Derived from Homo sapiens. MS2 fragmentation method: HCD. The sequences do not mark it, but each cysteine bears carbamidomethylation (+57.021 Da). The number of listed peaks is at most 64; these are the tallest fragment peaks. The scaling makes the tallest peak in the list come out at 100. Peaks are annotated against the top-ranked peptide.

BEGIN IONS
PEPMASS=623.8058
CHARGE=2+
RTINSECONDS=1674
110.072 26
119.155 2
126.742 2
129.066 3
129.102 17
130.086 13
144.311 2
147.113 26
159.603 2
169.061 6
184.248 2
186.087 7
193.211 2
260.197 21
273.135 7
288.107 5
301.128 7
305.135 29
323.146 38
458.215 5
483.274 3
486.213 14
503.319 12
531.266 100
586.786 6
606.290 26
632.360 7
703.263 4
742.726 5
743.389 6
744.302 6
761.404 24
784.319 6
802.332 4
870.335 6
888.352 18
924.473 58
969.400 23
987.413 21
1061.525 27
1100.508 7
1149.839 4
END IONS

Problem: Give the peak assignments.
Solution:
y1: 147.11
y2: 260.20
y5: 503.32
y6: 632.36
y7: 761.40
y8: 924.47
y9: 1061.53
y9^2: 531.27
b2: 186.09
b3: 323.15
b4: 486.21
b6: 744.30
b8: 888.35
b9: 987.41
b10: 1100.51
y1-H2O: 129.10
y1-NH3: 130.09
y7-H2O: 743.39
y10-NH3^2: 586.79
b2-NH3: 169.06
b3-H2O: 305.14
b8-H2O: 870.34
b9-H2O: 969.40
a4: 458.22
internal HY-CO: 273.14
internal HY: 301.13
immonium H: 110.07

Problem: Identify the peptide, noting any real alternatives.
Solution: GQHYEEGSVIK
Chance of being right: 0.99

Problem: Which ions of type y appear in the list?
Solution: y1, y2, y5, y6, y7, y8 and y9.

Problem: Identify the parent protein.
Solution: Tubulointerstitial nephritis antigen (TINAG, Q9UJW2), residues 124 to 134.